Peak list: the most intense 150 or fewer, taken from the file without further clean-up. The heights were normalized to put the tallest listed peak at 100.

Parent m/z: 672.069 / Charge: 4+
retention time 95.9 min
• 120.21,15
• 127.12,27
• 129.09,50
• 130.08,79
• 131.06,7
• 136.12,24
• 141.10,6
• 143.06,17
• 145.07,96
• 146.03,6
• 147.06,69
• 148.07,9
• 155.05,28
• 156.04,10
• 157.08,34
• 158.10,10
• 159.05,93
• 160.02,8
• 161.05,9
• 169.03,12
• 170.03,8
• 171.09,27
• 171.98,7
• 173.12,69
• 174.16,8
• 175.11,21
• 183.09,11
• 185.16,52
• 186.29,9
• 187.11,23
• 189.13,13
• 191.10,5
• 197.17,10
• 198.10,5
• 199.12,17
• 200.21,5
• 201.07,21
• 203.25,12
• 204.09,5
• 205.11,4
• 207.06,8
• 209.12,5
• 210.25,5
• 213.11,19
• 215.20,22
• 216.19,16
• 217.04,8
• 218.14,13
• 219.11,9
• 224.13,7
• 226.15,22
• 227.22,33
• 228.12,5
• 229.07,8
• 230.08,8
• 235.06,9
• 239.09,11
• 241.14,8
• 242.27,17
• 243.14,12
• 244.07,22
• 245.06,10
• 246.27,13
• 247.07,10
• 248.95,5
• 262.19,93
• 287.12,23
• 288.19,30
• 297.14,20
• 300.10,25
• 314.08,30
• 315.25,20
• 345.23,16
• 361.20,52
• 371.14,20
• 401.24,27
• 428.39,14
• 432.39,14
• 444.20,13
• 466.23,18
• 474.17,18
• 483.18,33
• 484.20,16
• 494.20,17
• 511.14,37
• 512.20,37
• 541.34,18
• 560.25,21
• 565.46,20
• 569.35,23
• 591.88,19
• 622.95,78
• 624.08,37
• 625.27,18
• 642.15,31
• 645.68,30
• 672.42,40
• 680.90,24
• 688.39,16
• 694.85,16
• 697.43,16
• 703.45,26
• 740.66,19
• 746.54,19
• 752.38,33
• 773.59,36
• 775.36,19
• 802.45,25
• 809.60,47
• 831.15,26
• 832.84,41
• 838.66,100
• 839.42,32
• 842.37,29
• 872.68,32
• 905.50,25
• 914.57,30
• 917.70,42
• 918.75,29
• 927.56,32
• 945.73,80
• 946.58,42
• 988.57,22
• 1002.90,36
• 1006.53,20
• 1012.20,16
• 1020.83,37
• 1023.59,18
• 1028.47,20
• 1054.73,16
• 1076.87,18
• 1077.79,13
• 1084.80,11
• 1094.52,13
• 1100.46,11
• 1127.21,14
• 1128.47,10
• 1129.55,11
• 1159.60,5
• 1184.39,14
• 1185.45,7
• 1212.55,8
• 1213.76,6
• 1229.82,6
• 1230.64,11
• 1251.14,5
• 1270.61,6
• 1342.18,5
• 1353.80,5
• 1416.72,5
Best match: ATSGDNHLGGDDWDDRIVTWLVDK
Confidence: 99%
Molecular formula: C116H173N33O41
Theoretical neutral mass: 2684.2467 Da
Matched intensity: 29%
Backbone bonds with an ion: 12 of 23
Organism: Mycolicibacterium smegmatis
Observed mass: 2684.247 Da
Order taken from the database: A1-T2, G4-D5, N6-L8, G9-D11, W13-D14, R16-W20
What each peak is:
147.06 → y1
262.19 → y2
361.20 → y3
474.17 → y4
1129.55 → y9
622.95 → y10++
773.59 → y12++
831.15 → y13++
945.73 → y16++
752.38 → y19+++
809.60 → y21+++
838.66 → y22+++
173.12 → b2
1212.55 → b22++
129.09 → y1-H2O
155.05 → b2-H2O
145.07 → a2
159.05 → imm W

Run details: Sample origin: Mycolicibacterium smegmatis. Proteins were proteolysed with trypsin. Spectrometer: Orbitrap Fusion. Fragment m/z values are accurate only to about 0.5.